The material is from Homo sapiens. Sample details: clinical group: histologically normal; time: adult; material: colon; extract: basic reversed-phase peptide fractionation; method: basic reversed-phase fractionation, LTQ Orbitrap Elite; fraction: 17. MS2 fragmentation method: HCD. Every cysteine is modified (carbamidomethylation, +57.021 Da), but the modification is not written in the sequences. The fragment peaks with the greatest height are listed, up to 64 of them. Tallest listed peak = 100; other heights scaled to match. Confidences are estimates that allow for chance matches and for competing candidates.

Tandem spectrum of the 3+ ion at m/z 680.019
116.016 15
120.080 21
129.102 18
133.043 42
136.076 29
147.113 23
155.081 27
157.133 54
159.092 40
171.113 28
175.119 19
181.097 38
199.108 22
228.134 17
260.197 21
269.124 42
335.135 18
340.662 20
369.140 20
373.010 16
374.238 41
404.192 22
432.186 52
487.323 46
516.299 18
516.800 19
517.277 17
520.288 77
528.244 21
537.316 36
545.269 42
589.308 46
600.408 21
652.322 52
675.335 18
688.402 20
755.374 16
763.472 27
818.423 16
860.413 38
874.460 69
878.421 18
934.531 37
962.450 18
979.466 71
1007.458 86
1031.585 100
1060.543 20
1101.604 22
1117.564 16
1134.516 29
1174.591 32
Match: RVTYCPTEPGNYIINIK, firm, 99%
PTMs: only the fixed ones
Molecular formula: C91H144N24O27S
Monoisotopic mass: 2037.0353 Da
Share of listed intensity explained: 55%
From protein: Filamin-A (FLNA, P21333)
Location: 2103-2119
Stretches of unproven order: R1-Y4, P6-T7, G10-N11
Annotated peaks:
- 147.113: y1
- 260.197: y2
- 374.238: y3
- 487.323: y4
- 600.408: y5
- 763.472: y6
- 934.531: y8
- 1031.585: y9
- 516.299: y9(2+)
- 520.288: b4
- 340.662: b5(2+)
- 878.421: b7
- 1007.458: b8
- 129.102: y1-H2O
- 120.080: b2-NH3(2+)
- 860.413: b7-H2O
- 979.466: a8
- 269.124: internal PGN
- 335.135: internal GNY
- 432.186: internal PGNY
- 545.269: internal PGNYI
- 133.043: immonium C(cam)
- 136.076: immonium Y
- 516.800: y9(2+) iso1